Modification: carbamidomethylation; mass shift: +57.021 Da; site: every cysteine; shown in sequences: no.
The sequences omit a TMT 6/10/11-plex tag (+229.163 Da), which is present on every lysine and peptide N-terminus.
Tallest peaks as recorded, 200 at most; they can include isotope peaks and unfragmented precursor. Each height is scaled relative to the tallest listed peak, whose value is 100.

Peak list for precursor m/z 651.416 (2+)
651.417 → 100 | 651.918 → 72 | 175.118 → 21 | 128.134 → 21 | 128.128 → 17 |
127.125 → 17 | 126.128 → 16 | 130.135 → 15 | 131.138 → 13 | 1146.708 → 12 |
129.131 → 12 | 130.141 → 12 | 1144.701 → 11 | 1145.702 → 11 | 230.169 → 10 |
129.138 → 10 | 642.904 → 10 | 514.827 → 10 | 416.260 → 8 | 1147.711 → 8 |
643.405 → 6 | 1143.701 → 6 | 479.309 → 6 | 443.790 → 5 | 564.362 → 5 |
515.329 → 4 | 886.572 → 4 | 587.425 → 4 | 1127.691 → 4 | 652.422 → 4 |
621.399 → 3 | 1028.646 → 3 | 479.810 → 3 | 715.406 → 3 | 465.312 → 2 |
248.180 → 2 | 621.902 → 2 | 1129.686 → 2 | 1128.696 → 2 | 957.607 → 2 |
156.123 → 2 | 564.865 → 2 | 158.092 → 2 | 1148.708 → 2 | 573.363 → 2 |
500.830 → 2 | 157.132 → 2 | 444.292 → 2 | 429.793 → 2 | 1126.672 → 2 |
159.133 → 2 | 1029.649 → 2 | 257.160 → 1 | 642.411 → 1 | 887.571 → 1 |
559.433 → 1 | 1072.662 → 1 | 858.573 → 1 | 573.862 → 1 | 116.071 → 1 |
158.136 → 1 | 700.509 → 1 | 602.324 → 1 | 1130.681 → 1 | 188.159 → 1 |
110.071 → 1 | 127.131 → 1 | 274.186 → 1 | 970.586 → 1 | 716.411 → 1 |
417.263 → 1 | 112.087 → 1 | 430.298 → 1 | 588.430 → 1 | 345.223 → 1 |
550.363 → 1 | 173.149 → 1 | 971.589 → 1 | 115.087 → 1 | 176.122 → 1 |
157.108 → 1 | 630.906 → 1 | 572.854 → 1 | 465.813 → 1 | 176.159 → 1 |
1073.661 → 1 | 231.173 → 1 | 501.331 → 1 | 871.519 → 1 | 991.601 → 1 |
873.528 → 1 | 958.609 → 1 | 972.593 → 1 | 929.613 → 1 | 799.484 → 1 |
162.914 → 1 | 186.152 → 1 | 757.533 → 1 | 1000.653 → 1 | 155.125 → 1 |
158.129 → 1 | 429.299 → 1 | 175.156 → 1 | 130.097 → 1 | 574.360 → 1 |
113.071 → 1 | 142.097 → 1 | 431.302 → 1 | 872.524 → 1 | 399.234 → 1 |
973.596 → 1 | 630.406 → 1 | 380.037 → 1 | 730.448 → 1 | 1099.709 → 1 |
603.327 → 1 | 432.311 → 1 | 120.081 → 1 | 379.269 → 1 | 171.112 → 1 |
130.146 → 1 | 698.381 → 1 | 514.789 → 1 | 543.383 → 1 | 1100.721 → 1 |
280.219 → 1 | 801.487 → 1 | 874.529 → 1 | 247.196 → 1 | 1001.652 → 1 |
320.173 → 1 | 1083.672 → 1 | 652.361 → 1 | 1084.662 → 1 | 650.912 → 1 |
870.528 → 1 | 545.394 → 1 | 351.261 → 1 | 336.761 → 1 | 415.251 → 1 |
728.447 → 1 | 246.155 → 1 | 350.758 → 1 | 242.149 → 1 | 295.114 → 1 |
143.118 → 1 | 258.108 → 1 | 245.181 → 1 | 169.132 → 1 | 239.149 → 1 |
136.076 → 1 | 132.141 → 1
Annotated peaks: y1 = 175.12, y2 = 274.19, y3 = 345.22, y4 = 416.26, y6 = 602.32, y7 = 715.41, b1 = 587.43, b2 = 700.51, b3 = 757.53, b4 = 886.57, b4 2+ = 443.79, b5 = 957.61, b5 2+ = 479.31, b6 = 1028.65, b6 2+ = 514.83, b7 2+ = 564.36, y1-H2O = 157.11, y1-NH3 = 158.09, y2-NH3 = 257.16, y4-NH3 = 399.23, y7-NH3 = 698.38, a1 = 559.43, a4 = 858.57, a5 = 929.61, a6 = 1000.65, precursor-H2O 2+ = 642.41, precursor-NH3 2+ = 642.90, precursor 2+ = 651.42, LG-CO internal = 143.12, LG internal = 171.11, AAV internal = 242.15, GEA internal = 258.11, imm R-NH3 = 112.09, intact tag = 230.17, reporter ion = 126.13, reporter ion = 127.13, reporter ion = 127.13, reporter ion = 128.13, reporter ion = 128.13, reporter ion = 129.13, reporter ion = 129.14, reporter ion = 130.14, reporter ion = 130.14, reporter ion = 130.15, reporter ion = 131.14, reporter ion M+1 = 132.14, y1 M+1 = 176.12, intact tag M+1 = 231.17, y4 M+1 = 417.26, b4 2+ M+1 = 444.29, b5 2+ M+1 = 479.81, b6 2+ M+1 = 515.33, b7 2+ M+1 = 564.87, b1 M+1 = 588.43, y6 M+1 = 603.33, precursor-NH3 2+ M+1 = 643.41, precursor 2+ M+1 = 651.92, precursor 2+ M+2 = 652.42, y7 M+1 = 716.41, b4 M+1 = 887.57, b5 M+1 = 958.61, a6 M+1 = 1001.65, b6 M+1 = 1029.65
Call: KLGEAAVR
Conf.: 99%
Other contenders: none in contention
Elemental formula: C52[13C]8H106N14[15N]2O15
Monoisotopic mass: 1300.8233 Da
Intensity explained: 79%
Bonds covered: 7 of 7
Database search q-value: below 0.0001
Protein match: Methylcrotonoyl-CoA carboxylase subunit alpha, mitochondrial (Mccc1, Q99MR8)
Protein positions: 297-304
Protein's organism: Mus musculus
Observed mass: 1300.817 Da

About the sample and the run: Source species: Mus musculus. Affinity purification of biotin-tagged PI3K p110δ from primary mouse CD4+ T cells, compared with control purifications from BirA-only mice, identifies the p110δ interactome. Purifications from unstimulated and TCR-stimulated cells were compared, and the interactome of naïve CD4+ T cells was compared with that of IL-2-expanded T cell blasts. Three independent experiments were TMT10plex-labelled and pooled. Conditions of this sample: material: CD4+ T cell blasts; extract: streptavidin affinity purification; mixed: p110δ-AviTag vs control pull-down, unstimulated vs TCR-stimulated. Enzyme used for proteolysis: trypsin. Instrument: Q Exactive Plus, HCD.